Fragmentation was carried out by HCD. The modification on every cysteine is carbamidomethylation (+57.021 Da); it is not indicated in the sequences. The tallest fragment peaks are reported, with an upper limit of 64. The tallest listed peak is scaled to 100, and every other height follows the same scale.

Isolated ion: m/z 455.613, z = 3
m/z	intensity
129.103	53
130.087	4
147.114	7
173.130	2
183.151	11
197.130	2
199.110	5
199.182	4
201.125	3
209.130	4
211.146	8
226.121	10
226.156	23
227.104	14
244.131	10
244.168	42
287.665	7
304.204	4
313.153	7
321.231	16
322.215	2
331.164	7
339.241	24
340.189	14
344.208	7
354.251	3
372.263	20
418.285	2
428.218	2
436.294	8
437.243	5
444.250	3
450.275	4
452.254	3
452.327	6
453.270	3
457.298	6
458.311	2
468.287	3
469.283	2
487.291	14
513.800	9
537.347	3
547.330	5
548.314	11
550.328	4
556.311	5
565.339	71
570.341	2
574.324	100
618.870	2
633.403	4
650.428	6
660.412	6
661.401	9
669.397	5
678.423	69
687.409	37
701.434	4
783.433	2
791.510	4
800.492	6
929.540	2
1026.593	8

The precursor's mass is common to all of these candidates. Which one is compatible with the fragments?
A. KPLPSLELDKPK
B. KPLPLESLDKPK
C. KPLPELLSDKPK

Best fit: C
Matches (b and y ions) = 12 for A, 15 for B and 20 for C.

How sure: 99%
Peak identities: y(5) = 574.324; b(5) = 565.339; b(6) = 678.423; y(1)-H2O = 129.103; y(2) = 244.168; y(6) = 687.409; b(3) = 339.241; b(2) = 226.156; y(3) = 372.263; b(3)-H2O = 321.231; internal LPE = 340.189; internal PE = 227.104; y(4) = 487.291; internal PL-CO = 183.151; b(5)-NH3 = 548.314; internal DK = 244.131; b(6)-NH3 = 661.401; y(9)²⁺ = 513.800; y(9) = 1026.593; internal PL = 211.146; b(4) = 436.294; y(6)²⁺ = 344.208; y(5)²⁺ = 287.665; internal SDK = 331.164; internal SDK-H2O = 313.153; y(1) = 147.114; y(7) = 800.492; a(6) = 650.428; b(6)-H2O = 660.412; internal PLPE = 437.243; y(5)-H2O = 556.311; y(6)-H2O = 669.397; b(5)-H2O = 547.330; internal PE-CO = 199.110; b(7) = 791.510; b(2)-NH3 = 209.130; internal PLPEL = 550.328; y(1)-NH3 = 130.087; a(5) = 537.347; internal LSDK = 444.250; y(3)-H2O = 354.251; internal LS = 201.125; b(3)-NH3 = 322.215; b(4)-H2O = 418.285; y(8) = 929.540; internal SDKP = 428.218; y(10)²⁺ = 570.341; y(11)²⁺ = 618.870; y(4)-H2O = 469.283; internal LS-CO = 173.130